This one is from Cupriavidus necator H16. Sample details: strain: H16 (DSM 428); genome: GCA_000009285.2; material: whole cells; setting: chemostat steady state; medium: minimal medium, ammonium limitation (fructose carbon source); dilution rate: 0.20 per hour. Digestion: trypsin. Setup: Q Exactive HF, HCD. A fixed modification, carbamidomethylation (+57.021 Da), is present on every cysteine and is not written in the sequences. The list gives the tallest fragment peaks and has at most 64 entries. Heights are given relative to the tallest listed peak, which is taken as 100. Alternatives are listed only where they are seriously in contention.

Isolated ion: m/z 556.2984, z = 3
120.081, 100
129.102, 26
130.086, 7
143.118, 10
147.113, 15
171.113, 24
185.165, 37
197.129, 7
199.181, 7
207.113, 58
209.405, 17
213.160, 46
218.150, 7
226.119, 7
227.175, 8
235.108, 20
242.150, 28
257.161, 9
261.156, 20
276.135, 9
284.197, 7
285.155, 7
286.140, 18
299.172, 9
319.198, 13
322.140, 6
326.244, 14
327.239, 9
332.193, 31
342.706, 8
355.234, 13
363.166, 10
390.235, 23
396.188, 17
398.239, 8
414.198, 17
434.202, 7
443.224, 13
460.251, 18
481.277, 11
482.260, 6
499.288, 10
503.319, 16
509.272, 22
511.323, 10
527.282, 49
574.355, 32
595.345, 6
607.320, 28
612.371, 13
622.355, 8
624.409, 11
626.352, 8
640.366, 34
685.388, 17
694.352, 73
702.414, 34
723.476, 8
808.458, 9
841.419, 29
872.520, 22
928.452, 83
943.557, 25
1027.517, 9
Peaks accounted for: 147.11 (y1+ +K); 261.16 (y2+ +N); 332.19 (y3+ +A); 460.25 (y4+ +Q); 607.32 (y5+ +F); 694.35 (y6+ +S); 841.42 (y7+ +F); 928.45 (y8+ +S); 1027.52 (y9+ +V); 171.11 (b2+ +IG); 242.15 (b3+ +A); 355.23 (b4+ +L); 527.28 (b6+ +GD); 640.37 (b7+ +L); 129.10 (y1-H2O+); 130.09 (y1-NH3+); 443.22 (y4-NH3+); 509.27 (b6-H2O+); 622.36 (b7-H2O+); 808.46 (b9-H2O+); 143.12 (a2+); 327.24 (a4+); 499.29 (a6+); 612.37 (a7+); 185.17 (internal LV-CO); 207.11 (internal SF-CO); 213.16 (internal LV); 235.11 (internal SF); 276.14 (internal FQ); 286.14 (internal LGD); 299.17 (internal GALG); 322.14 (internal SFS); 363.17 (internal SFQ); 434.20 (internal SFQA); 120.08 (Imm-F)
Peptide call: IGALGDLVSFSFQANK
Estimated confidence: firm
Competing matches: n/a
PTMs: none
Cleavages seen: 13 of 15
Measured neutral mass: 1665.873 Da
Order not shown by the fragments: I1-G2, G5-D6